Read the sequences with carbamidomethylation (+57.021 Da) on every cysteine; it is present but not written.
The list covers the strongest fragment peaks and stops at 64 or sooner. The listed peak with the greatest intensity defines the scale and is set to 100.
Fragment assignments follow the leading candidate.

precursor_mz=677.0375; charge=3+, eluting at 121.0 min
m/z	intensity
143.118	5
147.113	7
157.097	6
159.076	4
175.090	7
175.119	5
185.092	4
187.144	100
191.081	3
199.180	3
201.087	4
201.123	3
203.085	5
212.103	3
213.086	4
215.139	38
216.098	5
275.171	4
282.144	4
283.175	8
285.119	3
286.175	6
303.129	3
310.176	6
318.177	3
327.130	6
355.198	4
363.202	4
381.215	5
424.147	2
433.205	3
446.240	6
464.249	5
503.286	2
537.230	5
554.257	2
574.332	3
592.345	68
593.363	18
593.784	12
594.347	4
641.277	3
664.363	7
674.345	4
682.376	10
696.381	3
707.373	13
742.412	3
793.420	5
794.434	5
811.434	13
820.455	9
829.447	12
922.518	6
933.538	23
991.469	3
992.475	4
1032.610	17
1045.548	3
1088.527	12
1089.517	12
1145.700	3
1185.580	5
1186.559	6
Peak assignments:
147.113,y1
159.076,internal AS
185.092,internal PD-CO
187.144,a2
212.103,internal GGP
213.086,internal PD
215.139,b2
216.098,internal SAG
283.175,internal PGK
286.175,b3
310.176,y2
327.130,internal PDN
355.198,b4-H2O
446.240,internal PGKY
592.345,y5
707.373,y6
820.455,y7
933.538,y8
1032.610,y9
1145.700,y10
Ranking:
1) TLASAGGPDNLVLLDPGKYK 0.99
Modified residues: none
Molecular formula: C91H149N23O29
Mass error: +0.7 ppm
Share of listed intensity explained: 58%
Backbone bonds with an ion: 10 of 19
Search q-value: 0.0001
Protein: Alpha-adducin (Add1, Q9QYC0)
Position in protein: 331-350
Measured neutral mass: 2028.091 Da
Order not shown by the fragments: T1-L2, S4-N10, P16-K18

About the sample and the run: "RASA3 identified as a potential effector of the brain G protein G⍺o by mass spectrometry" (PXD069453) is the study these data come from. Sample origin: Mus musculus. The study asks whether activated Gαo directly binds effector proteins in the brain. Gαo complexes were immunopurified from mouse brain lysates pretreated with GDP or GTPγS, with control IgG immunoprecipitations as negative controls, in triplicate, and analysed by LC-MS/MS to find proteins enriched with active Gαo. Experimental condition: material: whole brain lysate immunoprecipitate; treatment: anti-Gαo IP, GTPγS; dose: 100 µM nucleotide; extract: gel plug in-gel tryptic digest. Digestion enzyme: trypsin. The peptides were measured on Q Exactive Plus.